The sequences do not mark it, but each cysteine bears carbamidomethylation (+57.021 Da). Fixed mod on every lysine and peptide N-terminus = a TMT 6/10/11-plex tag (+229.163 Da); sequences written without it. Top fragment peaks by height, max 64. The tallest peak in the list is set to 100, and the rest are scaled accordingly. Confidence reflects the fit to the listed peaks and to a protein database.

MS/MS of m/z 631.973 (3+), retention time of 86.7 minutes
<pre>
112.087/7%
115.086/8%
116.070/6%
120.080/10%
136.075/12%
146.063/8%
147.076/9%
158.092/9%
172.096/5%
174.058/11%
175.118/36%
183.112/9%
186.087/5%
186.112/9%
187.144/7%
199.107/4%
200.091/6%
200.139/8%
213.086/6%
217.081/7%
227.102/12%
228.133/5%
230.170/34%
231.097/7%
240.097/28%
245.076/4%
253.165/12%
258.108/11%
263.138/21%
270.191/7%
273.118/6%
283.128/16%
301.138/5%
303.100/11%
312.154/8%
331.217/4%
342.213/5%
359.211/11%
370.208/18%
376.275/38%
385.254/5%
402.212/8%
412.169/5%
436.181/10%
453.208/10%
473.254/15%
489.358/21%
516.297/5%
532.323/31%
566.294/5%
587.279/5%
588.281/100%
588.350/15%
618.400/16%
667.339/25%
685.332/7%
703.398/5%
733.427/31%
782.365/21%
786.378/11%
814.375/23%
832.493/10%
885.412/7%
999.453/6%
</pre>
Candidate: ENDPEANIDTIYDR
Certainty: 0.99
PTMs: only the fixed ones
Chemical formula: C77[13C]4H125N20[15N]O31
Intensity explained: 43%
Source protein: Zinc finger protein 638 (ZNF638, Q14966)
Residues: 996-1009
Protein's organism: Homo sapiens
Measured neutral mass: 1892.897 Da
Stretches of unproven order: Y12-D13
Labelled peaks: 112.087 [Imm-R-NH3]; 136.075 [Imm-Y]; 158.092 [y1-NH3+]; 175.118 [y1+]; 230.170 [tag ion]; 273.118 [y2-NH3+]; 331.217 [a1+]; 359.211 [b1+]; 436.181 [y3-NH3+]; 453.208 [y3+]; 473.254 [b2+]; 566.294 [y4+]; 588.281 [b3+]; 667.339 [y5+]; 685.332 [b4+]; 782.365 [y6+]; 786.378 [a5+]; 814.375 [b5+]; 885.412 [b6+]; 999.453 [b7+]

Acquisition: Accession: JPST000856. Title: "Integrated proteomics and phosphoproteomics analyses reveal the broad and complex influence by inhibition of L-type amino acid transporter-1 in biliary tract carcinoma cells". The biological source of the sample is Homo sapiens. Experimental condition: strain: KKU-100; material: biliary tract cancer cells; extract: whole proteome. Proteins were proteolysed with trypsin. For these measurements the instrument was Q Exactive.